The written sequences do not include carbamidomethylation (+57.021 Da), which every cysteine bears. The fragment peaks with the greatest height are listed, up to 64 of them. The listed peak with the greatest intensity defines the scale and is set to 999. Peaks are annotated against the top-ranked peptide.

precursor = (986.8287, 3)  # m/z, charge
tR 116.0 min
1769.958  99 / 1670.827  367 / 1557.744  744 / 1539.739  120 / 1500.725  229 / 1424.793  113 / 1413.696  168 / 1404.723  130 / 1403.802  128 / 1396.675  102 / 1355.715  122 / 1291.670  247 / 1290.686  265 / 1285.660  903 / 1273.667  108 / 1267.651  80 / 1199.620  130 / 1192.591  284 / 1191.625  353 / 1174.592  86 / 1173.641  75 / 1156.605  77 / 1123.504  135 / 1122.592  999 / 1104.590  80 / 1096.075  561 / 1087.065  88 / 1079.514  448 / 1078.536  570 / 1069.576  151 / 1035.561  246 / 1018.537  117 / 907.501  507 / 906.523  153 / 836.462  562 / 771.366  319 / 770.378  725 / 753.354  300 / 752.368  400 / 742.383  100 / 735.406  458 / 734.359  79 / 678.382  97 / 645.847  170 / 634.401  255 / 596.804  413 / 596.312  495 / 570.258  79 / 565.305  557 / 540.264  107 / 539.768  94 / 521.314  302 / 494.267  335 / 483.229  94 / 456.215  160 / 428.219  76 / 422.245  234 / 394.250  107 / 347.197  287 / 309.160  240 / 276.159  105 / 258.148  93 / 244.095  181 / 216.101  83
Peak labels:
y13: 1424.793
y22^2+: 1199.620
b2 +DQ: 244.095
b20^2+: 1192.591
y25-NH3^2+: 1413.696
a2: 216.101
Hits:
1. DQMWYEDALASSHPIILYLHGNAGTR (prob. 0.60)

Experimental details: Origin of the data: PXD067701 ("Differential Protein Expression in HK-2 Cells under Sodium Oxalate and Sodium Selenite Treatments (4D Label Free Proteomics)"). Sampled organism(s): Homo sapiens. Sample details: strain: HK-2; material: cells; treatment: sodium oxalate. Enzyme used for proteolysis: trypsin. The fragmentation method was HCD, and the measurements were made on Q Exactive.